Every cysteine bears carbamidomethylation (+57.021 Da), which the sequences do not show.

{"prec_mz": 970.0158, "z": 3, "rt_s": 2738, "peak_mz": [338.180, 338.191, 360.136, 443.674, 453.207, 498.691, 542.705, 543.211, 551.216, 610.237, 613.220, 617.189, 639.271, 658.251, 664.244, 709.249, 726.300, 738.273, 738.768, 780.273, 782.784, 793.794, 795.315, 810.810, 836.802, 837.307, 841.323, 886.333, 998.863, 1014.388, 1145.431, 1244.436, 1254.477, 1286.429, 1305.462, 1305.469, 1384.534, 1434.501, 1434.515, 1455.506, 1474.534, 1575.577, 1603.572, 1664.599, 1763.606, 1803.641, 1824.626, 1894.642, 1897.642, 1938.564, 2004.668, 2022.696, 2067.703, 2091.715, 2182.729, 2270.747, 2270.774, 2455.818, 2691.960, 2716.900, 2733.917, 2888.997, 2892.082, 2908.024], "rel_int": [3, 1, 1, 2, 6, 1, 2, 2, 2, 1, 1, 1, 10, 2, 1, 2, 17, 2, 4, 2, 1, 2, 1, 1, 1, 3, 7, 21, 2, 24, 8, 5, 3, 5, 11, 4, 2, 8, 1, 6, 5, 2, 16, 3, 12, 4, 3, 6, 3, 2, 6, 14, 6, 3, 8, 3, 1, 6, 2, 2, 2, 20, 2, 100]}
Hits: {"WEHCDIQDCTEECMQCSGEDYR": "confident, 99%"}
Modified residues: only the fixed ones
Mass error: -1.5 ppm
Source protein: Plasminogen (LOC113073629, A0A6P6N153)
Residues: 180-201
Measured neutral mass: 2907.026 Da
Annotated peaks:
338.18,y2
360.14,internal TEE
443.67,y7²⁺
453.21,y3
498.69,y8-H2O²⁺
542.71,b8²⁺
543.21,b8²⁺ M+1
613.22,b4
639.27,y5
664.24,b10-H2O²⁺
709.25,y11-NH3²⁺
726.30,y6
841.32,b6
886.33,y7
1014.39,y8
1145.43,y9
1244.44,b9
1305.46,y10
1434.52,y11
1474.53,b11
1575.58,a12
1603.57,b12
1664.60,y13
1763.61,b13
1824.63,y14
1894.64,b14
2004.67,b15-H2O
2022.70,b15
2067.70,y16
2182.73,b16
2455.82,b19
2716.90,b21-NH3
2733.92,b21
2908.02,parent

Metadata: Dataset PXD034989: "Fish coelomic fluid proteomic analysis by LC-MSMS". Proteolysis was carried out with trypsin. Instrument = timsTOF Pro.